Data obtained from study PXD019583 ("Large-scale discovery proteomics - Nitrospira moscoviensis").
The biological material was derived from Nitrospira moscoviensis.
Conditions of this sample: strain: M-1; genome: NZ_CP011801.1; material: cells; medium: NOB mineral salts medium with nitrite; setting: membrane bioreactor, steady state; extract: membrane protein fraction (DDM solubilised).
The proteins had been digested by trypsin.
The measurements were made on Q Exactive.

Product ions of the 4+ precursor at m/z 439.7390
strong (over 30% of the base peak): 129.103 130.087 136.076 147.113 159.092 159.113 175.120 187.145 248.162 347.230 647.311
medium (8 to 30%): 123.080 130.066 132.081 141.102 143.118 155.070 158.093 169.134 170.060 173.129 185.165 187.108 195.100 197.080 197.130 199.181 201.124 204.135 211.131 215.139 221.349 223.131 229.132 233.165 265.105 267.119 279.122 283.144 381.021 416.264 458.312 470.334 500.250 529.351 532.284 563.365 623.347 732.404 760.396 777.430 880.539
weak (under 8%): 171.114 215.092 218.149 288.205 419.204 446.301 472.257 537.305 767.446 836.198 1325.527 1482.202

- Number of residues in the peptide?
  Its length is 15 residues.

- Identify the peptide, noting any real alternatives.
  LRDDFIKDGYSVVTK (prob. 99%)

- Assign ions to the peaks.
  * 129.103 = y1-H2O
* 130.087 = y1-NH3
* 136.076 = immonium Y
* 147.113 = y1
* 215.139 = y4-NH3^2
* 248.162 = y2
* 347.230 = y3
* 446.301 = y4
* 500.250 = b4
* 647.311 = b5
* 732.404 = a6
* 760.396 = b6